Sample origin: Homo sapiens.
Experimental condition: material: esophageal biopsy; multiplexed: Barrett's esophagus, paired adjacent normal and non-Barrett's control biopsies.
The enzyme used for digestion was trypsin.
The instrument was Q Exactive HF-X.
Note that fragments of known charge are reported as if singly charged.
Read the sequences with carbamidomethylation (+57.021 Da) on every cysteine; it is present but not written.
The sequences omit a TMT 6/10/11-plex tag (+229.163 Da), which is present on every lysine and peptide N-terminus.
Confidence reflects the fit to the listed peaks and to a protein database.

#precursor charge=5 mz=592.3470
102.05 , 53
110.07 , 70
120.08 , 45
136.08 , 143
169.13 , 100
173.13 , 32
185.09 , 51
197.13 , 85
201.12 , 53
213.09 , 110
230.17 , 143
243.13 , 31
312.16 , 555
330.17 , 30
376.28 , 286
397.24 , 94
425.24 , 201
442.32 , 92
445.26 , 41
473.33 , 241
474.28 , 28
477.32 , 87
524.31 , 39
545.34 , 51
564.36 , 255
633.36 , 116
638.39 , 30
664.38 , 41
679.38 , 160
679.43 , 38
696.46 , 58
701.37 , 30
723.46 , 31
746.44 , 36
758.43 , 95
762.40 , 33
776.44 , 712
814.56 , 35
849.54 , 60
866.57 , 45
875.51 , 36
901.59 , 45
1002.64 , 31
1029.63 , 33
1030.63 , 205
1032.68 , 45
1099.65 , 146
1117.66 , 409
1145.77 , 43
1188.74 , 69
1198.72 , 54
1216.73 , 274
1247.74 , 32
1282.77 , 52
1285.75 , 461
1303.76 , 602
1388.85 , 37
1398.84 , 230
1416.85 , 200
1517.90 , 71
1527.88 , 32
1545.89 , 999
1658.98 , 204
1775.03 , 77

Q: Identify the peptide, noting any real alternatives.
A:
- GKVASESVSLELPVDIVPDSTK: 99%

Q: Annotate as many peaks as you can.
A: b11 (1545.89) | y5 (776.44) | b9 (1303.76) | internal PVD (312.16) | b9-H2O (1285.75) | b7 (1117.66) | y1 (376.28) | b8 (1216.73) | y3 (564.36) | b10-H2O (1398.84) | b6 (1030.63) | b12 (1658.98) | internal LPVD (425.24) | b10 (1416.85) | y4 (679.38) | b7-H2O (1099.65) | cleaved tag (230.17) | internal PD (213.09) | internal PV-CO (169.13) | y5-H2O (758.43) | y2 (477.32) | internal PV (197.13) | a11 (1517.90) | a8 (1188.74) | b8-H2O (1198.72) | Imm-E (102.05) | internal SL (201.12) | internal PD-CO (185.09) | b5 (901.59) | internal PVDIV (524.31) | a10 (1388.85) | y6 (875.51) | b4 (814.56) | b11-H2O (1527.88) | internal SL-CO (173.13) | internal LE (243.13) | a6 (1002.64) | internal SLE (330.17)